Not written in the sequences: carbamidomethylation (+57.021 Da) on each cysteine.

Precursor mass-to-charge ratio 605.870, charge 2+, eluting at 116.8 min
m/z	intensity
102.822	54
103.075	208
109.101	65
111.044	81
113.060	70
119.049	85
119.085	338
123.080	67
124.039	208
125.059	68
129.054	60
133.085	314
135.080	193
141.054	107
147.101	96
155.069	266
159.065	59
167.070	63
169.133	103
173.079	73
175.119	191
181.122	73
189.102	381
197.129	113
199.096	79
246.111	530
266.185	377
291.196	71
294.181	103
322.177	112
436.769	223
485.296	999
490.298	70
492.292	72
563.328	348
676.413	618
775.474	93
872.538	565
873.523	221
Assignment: QLPPVIAAVFR (prob. 0.99)
Mods: none | Chemical formula: C58H95N15O13 | Calculated monoisotopic mass: 1209.7234 Da | Intensity explained: 45% | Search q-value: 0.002 | Residues the ladder does not order: Q1-L2, A8-F10
Matched peaks:
int. PV-28	169.133
y1	175.119
int. PV	197.129
int. PPV	294.181
b3-17	322.177
y8^2	436.769
y9^2	485.296
y4	492.292
y5	563.328
y6	676.413
y7	775.474
y8	872.538

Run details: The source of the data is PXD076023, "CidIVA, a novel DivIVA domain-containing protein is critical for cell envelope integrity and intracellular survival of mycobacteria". Experimental condition: organism: Mycobacterium smegmatis; material: cell lysate immunoprecipitate; treatment: anti-FLAG pull-down; time: 12 h growth. Protease used: trypsin. Fragmentation: HCD; instrument: orbitrap.